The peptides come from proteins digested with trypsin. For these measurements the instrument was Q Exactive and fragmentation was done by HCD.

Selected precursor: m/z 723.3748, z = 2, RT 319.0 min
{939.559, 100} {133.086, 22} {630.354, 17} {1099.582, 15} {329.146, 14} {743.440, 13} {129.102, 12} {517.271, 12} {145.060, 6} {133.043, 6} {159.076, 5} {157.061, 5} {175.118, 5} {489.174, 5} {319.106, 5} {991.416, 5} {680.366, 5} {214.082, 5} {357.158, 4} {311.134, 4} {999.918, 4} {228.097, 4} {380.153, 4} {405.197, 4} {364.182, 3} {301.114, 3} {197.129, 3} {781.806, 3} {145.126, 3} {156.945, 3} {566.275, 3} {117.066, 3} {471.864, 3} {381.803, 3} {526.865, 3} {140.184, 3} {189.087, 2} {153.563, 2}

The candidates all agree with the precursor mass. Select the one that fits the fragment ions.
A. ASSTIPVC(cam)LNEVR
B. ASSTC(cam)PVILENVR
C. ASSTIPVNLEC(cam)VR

Option B, ASSTC(cam)PVILENVR. Matches (b and y ions) = 5 for A, 7 for B and 3 for C.

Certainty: confident, 99%
Marked peaks:
133.04 imm. C(cam)
159.08 b_2
175.12 y_1
189.09 internal ST
197.13 internal PV
228.10 b_3-H2O
329.15 b_4-H2O
357.16 internal C(cam)PV
489.17 b_5-H2O
517.27 y_4
630.35 y_5
743.44 y_6
939.56 y_8
1099.58 y_9